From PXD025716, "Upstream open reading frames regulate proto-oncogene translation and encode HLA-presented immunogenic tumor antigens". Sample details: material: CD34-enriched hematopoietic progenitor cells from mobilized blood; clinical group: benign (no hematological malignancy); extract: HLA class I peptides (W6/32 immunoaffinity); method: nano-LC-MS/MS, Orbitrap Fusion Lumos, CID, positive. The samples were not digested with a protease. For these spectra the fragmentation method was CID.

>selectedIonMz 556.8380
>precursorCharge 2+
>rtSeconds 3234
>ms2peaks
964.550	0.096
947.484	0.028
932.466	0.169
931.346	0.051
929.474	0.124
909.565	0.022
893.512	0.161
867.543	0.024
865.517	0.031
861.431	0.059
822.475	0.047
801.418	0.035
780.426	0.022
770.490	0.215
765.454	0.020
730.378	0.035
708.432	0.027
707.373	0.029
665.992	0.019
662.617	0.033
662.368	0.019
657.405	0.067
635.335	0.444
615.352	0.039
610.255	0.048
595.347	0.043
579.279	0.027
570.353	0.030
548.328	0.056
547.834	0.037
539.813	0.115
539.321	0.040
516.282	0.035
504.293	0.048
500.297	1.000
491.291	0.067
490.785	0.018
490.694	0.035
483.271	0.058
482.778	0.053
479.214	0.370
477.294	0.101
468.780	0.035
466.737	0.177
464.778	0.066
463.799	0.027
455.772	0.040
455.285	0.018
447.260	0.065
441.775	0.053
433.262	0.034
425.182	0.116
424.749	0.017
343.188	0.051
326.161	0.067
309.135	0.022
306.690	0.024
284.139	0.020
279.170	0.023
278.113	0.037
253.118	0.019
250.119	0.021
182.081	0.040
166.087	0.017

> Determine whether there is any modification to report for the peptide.
No, nothing to report.

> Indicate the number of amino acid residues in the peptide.
Its length is 10 residues.

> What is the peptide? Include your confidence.
- WRLRLGGAAL | 99%

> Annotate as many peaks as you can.
657.405: y7, 770.490: y8, 463.799: y9(2+), 343.188: b2, 455.772: b8(2+), 491.291: b9(2+), 909.565: y9-NH3, 455.285: y9-NH3(2+), 326.161: b2-NH3, 595.347: b4-NH3, 708.432: b5-NH3, 765.454: b6-NH3, 822.475: b7-NH3, 893.512: b8-NH3, 447.260: b8-NH3(2+), 964.550: b9-NH3, 482.778: b9-NH3(2+), 547.834: parent-H2O(2+), 548.328: parent-NH3(2+)
Looks chimeric with: SRFLMPEAY (2+, m/z 557.27): 182.081: y1, 253.118: y2, 479.214: y4, 504.293: b4, 610.255: y5, 635.335: b5, 861.431: b7, 932.466: b8